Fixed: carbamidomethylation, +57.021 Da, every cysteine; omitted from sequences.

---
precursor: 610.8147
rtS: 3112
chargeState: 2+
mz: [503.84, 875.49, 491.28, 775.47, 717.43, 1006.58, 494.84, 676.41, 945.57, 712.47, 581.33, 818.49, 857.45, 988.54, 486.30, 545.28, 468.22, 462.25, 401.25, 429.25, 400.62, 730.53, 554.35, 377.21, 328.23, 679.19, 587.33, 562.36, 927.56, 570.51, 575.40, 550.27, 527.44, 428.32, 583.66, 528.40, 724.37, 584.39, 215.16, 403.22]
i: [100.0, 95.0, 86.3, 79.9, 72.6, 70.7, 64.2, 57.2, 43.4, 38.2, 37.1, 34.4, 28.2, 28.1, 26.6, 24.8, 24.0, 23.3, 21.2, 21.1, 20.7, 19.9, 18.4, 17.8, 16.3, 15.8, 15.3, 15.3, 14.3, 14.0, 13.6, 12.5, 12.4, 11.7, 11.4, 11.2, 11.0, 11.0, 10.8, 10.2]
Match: LTMGTLLNSDR - 99%
Mods: none | Formula: C50H89N15O18S | Mass error: -6.7 ppm | Bond coverage: 7 of 10 | Protein match: Voltage-dependent calcium channel gamma-3 subunit (Cacng3, Q9JJV5) | Species: Mus musculus
What each peak is: 377.21 y3, 491.28 y4, 717.43 y6, 818.49 y7, 875.49 y8, 1006.58 y9, 503.84 y9^2, 554.35 y10^2, 215.16 b2, 403.22 b4, 730.53 b7, 587.33 y5-NH3, 857.45 y8-H2O, 988.54 y9-H2O, 328.23 b3-H2O, 486.30 b5-H2O, 712.47 b7-H2O

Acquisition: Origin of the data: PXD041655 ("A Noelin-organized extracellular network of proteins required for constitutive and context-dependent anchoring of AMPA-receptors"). Species listed for the study: Mus musculus and Rattus norvegicus. Sample conditions: method: Orbitrap Elite, nanoLC-MS/MS, CID top-10, positive; genotype: wild type; treatment: affinity purification with anti-GluA1-4 antibody mix. The proteins were cleaved with trypsin. Dissociation method: CID. Fragment masses are of low resolution, good to about 0.5 m/z.